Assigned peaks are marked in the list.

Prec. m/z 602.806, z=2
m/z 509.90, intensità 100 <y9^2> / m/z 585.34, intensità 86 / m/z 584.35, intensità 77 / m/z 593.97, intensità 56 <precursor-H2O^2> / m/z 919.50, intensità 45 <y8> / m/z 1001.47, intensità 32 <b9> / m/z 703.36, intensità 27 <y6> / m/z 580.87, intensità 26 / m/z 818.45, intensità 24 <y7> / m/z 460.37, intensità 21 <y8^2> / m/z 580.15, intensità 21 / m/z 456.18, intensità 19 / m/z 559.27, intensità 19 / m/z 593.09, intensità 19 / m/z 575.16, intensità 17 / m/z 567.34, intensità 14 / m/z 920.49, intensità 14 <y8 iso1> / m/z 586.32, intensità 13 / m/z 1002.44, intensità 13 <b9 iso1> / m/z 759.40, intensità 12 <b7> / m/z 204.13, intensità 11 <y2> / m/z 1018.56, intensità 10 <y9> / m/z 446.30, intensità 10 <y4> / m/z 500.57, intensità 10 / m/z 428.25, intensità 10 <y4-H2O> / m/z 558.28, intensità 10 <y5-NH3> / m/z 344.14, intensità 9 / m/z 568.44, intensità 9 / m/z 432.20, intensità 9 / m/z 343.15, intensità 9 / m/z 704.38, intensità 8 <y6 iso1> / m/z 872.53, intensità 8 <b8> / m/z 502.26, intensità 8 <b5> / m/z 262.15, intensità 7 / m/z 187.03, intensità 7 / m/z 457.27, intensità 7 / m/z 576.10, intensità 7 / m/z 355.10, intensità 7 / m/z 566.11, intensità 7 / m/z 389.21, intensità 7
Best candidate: GEVTDKELEGK (prob. 99%)
Elemental formula: C50H85N13O21; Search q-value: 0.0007; Protein match: Beta-xylosidase (SAMN02745229_00755, A0A1M5UV67); Protein positions: 408-418; Species: Butyrivibrio fibrisolvens; Measured neutral mass: 1203.597 Da; Order not fixed by the main ion series: G1-E2, K6-E7, G10-K11

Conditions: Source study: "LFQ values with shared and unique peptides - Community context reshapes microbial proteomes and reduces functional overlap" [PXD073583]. Cell pellets sonicated, proteins separated by SDS-PAGE with in-gel digestion, or S-Trap plus basic pH reversed-phase fractionation for pairwise pellets; supernatants enriched with StrataClean beads then gel. C18 nanoLC, CID data-dependent MS/MS on LTQ Orbitrap, Velos Pro or Elite. Sample details: medium: YCFA medium. Peptides were generated by digestion with trypsin. Fragmentation used: CID. Fragment masses are of low resolution, good to about 0.5 m/z.